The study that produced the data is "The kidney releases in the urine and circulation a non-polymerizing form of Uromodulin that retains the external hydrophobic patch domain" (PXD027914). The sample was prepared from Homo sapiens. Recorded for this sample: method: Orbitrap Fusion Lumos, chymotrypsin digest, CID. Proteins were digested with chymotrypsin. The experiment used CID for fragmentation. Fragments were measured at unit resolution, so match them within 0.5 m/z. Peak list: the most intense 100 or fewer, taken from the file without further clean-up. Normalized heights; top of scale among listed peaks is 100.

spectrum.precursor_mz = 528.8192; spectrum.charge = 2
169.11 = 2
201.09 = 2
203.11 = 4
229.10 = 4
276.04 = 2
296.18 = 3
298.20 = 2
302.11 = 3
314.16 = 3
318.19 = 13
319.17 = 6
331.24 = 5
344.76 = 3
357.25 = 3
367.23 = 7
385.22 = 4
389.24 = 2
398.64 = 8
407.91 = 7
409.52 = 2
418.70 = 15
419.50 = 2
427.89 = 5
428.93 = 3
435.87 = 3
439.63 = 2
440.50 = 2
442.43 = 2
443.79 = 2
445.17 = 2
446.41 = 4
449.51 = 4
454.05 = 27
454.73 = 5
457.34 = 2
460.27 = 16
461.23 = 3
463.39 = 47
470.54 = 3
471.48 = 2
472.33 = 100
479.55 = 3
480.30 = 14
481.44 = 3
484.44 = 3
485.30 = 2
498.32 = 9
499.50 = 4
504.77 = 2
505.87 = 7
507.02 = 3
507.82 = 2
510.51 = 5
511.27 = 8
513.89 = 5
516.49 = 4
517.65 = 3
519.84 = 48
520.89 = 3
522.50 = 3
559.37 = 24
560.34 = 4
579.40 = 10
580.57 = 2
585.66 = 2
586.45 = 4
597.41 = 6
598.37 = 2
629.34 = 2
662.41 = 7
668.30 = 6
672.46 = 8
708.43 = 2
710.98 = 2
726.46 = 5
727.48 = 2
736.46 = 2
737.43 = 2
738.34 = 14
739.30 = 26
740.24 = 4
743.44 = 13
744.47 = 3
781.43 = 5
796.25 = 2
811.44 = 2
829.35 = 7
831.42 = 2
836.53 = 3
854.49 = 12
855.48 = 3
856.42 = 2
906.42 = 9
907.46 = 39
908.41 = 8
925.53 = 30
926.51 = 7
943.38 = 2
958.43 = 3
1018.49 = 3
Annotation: y2 (203.11) | y3 (331.24) | y4 (460.27) | y5 (559.37) | y6 (672.46) | y7 (743.44) | b2 (201.09) | b4 (385.22) | b5 (498.32) | b6 (597.41) | b8 (854.49) | b9 (925.53) | b9++ (463.39) | b3-H2O (296.18) | b4-H2O (367.23) | b5-H2O (480.30) | b6-H2O (579.40) | b7-H2O (708.43) | b8-H2O (836.53) | b9-H2O (907.46) | a4 (357.25) | precursor-H2O++ (519.84) | y4 13C (461.23) | b5-H2O 13C (481.44) | y5 13C (560.34) | b6-H2O 13C (580.57) | b6 13C (598.37) | y7 13C (744.47) | b8 13C (855.48) | b9-H2O 13C (908.41) | b9 13C (926.51)
Rank 1: EAIALVEKAL [confident, 99%]
PTMs: none | Precursor error: +1.1 ppm | Cleavages seen: 8 of 9 | Taxon: Homo sapiens | Precursor neutral mass: 1055.624 Da